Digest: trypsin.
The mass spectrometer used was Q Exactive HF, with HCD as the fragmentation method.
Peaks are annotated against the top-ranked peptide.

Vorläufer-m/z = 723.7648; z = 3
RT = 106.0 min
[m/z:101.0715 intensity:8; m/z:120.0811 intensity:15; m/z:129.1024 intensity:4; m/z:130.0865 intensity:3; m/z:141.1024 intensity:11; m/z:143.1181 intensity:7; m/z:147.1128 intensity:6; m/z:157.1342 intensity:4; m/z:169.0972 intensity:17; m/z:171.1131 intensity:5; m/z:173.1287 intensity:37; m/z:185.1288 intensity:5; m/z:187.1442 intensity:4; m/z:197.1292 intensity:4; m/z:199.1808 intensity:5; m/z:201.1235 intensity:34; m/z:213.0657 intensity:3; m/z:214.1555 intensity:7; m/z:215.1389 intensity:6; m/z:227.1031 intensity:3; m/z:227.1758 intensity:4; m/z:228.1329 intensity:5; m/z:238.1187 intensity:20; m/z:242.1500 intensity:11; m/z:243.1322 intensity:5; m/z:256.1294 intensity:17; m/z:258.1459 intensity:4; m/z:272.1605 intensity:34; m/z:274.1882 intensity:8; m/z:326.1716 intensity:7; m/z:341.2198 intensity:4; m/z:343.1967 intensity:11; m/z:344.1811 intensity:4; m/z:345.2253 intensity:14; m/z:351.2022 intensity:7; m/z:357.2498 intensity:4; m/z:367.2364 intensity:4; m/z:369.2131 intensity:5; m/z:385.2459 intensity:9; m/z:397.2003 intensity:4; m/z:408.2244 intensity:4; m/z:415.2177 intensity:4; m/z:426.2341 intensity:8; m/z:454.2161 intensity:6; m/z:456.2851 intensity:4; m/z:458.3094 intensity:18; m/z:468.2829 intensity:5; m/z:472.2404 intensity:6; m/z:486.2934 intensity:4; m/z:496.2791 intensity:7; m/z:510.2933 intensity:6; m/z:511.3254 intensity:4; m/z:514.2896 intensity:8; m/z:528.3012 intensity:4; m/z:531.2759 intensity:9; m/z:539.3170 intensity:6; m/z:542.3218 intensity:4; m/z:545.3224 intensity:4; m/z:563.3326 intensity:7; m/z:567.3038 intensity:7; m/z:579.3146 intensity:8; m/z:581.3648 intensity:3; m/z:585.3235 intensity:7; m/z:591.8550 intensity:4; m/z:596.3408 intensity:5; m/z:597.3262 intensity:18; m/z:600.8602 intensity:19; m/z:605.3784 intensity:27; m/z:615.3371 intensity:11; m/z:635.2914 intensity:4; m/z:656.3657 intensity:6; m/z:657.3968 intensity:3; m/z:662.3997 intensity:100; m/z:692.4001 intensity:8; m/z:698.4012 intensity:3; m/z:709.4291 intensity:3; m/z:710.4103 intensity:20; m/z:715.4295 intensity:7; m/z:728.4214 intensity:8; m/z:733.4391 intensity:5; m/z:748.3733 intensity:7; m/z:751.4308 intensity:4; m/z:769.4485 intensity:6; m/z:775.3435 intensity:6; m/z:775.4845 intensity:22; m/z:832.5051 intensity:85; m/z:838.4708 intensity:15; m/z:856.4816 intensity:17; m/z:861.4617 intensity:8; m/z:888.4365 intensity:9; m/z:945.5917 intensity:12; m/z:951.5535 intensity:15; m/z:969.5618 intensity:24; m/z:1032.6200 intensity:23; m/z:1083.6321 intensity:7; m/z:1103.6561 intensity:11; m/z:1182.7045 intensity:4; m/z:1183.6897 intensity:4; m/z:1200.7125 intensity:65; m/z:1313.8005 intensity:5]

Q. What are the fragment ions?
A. {"274.1882": "y2", "345.2253": "y3", "458.3094": "y4", "605.3784": "y5", "662.3997": "y6", "775.4845": "y7", "832.5051": "y8", "945.5917": "y9", "1032.6200": "y10", "1103.6561": "y11", "1200.7125": "y12", "600.8602": "y12++", "1313.8005": "y13", "657.3968": "y13++", "201.1235": "b2", "272.1605": "b3", "385.2459": "b4", "514.2896": "b5", "615.3371": "b6", "728.4214": "b7", "856.4816": "b8", "969.5618": "b9", "1182.7045": "y12-H2O", "1183.6897": "y12-NH3", "591.8550": "y12-H2O++", "367.2364": "b4-H2O", "496.2791": "b5-H2O", "597.3262": "b6-H2O", "710.4103": "b7-H2O", "838.4708": "b8-H2O", "951.5535": "b9-H2O", "173.1287": "a2", "357.2498": "a4", "486.2934": "a5", "141.1024": "internal PA-CO", "143.1181": "internal LG-CO", "157.1342": "internal LA-CO", "169.0972": "internal PA", "171.1131": "internal LG", "185.1288": "internal LA", "187.1442": "internal TI-CO", "197.1292": "internal TI-H2O", "214.1555": "internal IQ-CO", "215.1389": "internal TI", "228.1329": "internal GLG", "238.1187": "internal PAS-H2O", "242.1500": "internal IQ", "243.1322": "internal LE", "256.1294": "internal PAS", "258.1459": "internal SLG", "326.1716": "internal LET-H2O", "341.2198": "internal LGLG", "343.1967": "internal TIQ", "344.1811": "internal LET", "369.2131": "internal IPAS", "415.2177": "internal ALET", "426.2341": "internal PASLG", "456.2851": "internal TIQI", "472.2404": "internal ETIQ", "539.3170": "internal PASLGL", "101.0715": "imm(Q)", "120.0811": "imm(F)"}

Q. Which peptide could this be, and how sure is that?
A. SLALETIQIPASLGLGFIARV 99%

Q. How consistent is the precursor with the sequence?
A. By calculation the m/z is 723.7596, which means an error of +7.2 ppm.

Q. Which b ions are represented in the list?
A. b2, b3, b4, b5, b6, b7, b8 and b9.